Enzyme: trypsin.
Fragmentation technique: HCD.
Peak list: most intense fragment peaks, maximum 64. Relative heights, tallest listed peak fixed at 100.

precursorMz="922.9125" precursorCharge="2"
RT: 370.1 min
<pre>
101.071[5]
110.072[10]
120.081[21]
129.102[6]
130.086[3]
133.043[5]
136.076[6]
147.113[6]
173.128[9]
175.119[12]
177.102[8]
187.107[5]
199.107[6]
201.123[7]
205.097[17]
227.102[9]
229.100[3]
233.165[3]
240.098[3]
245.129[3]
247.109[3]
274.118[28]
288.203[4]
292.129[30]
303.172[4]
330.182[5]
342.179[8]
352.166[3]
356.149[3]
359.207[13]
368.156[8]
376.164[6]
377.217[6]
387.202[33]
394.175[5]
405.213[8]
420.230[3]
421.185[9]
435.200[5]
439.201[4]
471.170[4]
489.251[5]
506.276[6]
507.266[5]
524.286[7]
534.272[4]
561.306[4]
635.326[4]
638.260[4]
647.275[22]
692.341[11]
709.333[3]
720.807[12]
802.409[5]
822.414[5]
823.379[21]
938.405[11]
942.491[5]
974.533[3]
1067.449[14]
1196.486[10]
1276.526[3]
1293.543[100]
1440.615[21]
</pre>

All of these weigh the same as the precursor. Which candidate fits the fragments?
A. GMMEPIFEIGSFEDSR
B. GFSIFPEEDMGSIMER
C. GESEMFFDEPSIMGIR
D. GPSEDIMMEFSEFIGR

B

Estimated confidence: high, 99%
Peak labels: 175.119 y1; 435.200 y3; 692.341 y6; 823.379 y7; 938.405 y8; 1067.449 y9; 1196.486 y10; 1293.543 y11; 647.275 y11++; 1440.615 y12; 720.807 y12++; 205.097 b2; 292.129 b3; 405.213 b4; 1276.526 y11-NH3; 274.118 b3-H2O; 387.202 b4-H2O; 534.272 b5-H2O; 177.102 a2; 377.217 a4; 173.128 int(SI-CO); 199.107 int(PE-CO); 201.123 int(SI); 227.102 int(PE); 245.129 int(FP); 471.170 int(PEED); 120.081 imm F